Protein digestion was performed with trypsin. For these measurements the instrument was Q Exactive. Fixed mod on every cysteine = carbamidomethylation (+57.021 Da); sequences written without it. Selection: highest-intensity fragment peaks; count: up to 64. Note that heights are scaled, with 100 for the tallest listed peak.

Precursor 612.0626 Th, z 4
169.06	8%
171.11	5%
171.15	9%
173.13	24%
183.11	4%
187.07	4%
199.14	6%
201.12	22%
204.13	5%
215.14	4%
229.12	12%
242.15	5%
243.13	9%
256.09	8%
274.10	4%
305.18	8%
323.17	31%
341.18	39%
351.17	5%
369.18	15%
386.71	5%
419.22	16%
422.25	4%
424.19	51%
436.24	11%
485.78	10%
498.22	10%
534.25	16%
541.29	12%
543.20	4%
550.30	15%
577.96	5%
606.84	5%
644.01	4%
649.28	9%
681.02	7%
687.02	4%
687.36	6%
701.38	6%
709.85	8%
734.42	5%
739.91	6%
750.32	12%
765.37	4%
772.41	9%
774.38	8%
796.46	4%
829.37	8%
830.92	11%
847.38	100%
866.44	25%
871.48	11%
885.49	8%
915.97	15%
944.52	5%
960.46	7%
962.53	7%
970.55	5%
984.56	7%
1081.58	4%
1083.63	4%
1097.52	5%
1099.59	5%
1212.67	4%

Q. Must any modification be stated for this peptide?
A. Reportable modification: yes; deamidation on N19.

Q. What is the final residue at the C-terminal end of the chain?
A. The residue is lysine (K).

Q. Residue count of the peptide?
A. Peptide length = 23 residues.

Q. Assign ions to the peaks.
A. 169.06 b2-H2O; 171.11 int VA; 171.15 int VV-CO; 173.13 int SI-CO; 183.11 int SI-H2O; 187.07 b2; 199.14 int VV; 201.12 int SI; 204.13 y2; 215.14 int IE-CO; 229.12 int EV; 243.13 int IE; 256.09 b3-H2O; 274.10 b3; 305.18 y3; 369.18 b4-H2O; 419.22 y4; 424.19 y8++; 498.22 b5-H2O; 534.25 y5; 543.20 int PTDN[Deamidated]N; 577.96 y16+++; 644.01 y18+++; 649.28 y6; 687.02 y19+++; 687.36 y19+++ 13C; 709.85 y13++; 750.32 y7; 765.37 y14-H2O++; 774.38 y14++; 829.37 y8-H2O; 830.92 y15++; 847.38 y8; 866.44 y16++; 915.97 y17++; 960.46 y9; 1097.52 y10

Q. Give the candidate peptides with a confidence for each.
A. EGSIEVVALEHALHIPTDN[Deamidated]NTGK [0.90] or EGSIEVVALEHALHIPTDNN[Deamidated]TGK [0.05]
Positional isomers that this scan does not fully resolve.

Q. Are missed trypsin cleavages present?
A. None present.

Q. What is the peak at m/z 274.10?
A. You are looking at b3 at m/z 274.10, which corresponds to the first 3 residues (EGS), charge 1+.